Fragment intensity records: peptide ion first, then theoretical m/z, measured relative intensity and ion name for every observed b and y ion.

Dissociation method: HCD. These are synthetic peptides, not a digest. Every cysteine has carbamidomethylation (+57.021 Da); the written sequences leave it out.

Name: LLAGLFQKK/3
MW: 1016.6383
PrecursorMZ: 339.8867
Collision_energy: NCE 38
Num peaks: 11
147.113 50 y1
227.175 14 b2
275.208 100 y2
275.671 10 y4 2+
332.213 7 y5 2+
360.724 6 y6 2+
403.266 26 y3
550.335 80 y4
663.419 11 y5
720.440 26 y6
791.477 13 y7

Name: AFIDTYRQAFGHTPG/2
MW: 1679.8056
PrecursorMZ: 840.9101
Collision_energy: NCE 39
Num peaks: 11
173.092 100 y2
219.113 42 b2
274.140 19 y3
332.197 6 b3
447.224 5 b4
867.436 8 b7
995.495 13 b8
1066.532 8 b9
1133.549 7 y10
1213.600 15 b10
1270.621 72 b11

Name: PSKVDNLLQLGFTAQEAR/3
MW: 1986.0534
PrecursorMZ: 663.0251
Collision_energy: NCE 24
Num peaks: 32
175.119 3 y1
185.092 2 b2
246.156 5 y2
313.187 7 b3
338.175 8 y6 2+
375.199 5 y3
377.708 9 b7 2+
411.709 5 y7 2+
412.255 3 b4
434.250 13 b8 2+
496.762 14 y9 2+
498.280 46 b9 2+
503.257 11 y4
527.282 8 b5
554.822 14 b10 2+
560.791 5 y10 2+
574.294 26 y5
583.332 12 b11 2+
641.325 4 b6
656.867 6 b12 2+
675.342 41 y6
707.390 6 b13 2+
754.409 16 b7
788.410 6 y14 2+
822.410 32 y7
867.493 18 b8
871.460 7 b16 2+
879.432 100 y8
992.516 35 y9
995.552 16 b9
1120.575 17 y10
1165.658 7 b11